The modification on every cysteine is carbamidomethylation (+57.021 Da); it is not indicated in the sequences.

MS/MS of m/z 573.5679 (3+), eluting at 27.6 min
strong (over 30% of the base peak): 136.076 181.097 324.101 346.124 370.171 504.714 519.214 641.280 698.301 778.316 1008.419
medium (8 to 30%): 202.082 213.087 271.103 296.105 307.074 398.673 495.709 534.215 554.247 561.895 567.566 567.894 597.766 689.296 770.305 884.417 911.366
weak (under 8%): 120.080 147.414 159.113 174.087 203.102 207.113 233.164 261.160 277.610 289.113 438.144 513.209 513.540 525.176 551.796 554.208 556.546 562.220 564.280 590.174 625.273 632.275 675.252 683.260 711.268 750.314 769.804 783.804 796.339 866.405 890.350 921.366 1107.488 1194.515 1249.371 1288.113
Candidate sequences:
* YCNSSVPDLEHCHT	99%
Modifications: only the fixed ones
Chemical formula: C70H103N21O26S2
Precursor error: -0.3 ppm
Intensity explained: 72%
Bonds covered: 10 of 13
Order not shown by the fragments: H11-T14
What each peak is: y8 (1008.419), y12(2+) (698.301), y8(2+) (504.714), imm Y (136.076), b2 (324.101), y13(3+) (519.214), y11(2+) (641.280), y13(2+) (778.316), precursor-NH3(3+) (567.894), y12-H2O(2+) (689.296), precursor-H2O(3+) (567.566), int NSS-H2O (271.103), a2 (296.105), y10(2+) (597.766), int NS (202.082), y6(2+) (398.673), y13-NH3(2+)+i (770.305), y8-H2O(2+) (495.709), y9(2+) (554.247), int PD (213.087), y7 (911.366), y13-NH3(2+) (769.804), b3 (438.144), y5 (683.260), y11-H2O(2+) (632.275), int NSS (289.113), y6 (796.339), y10 (1194.515), y4(2+) (277.610), y4 (554.208), b4 (525.176), y9 (1107.488), int NS-CO (174.087)

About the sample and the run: Recorded for this sample: run type: standard. The experiment used HCD for fragmentation. Material: synthetic peptides.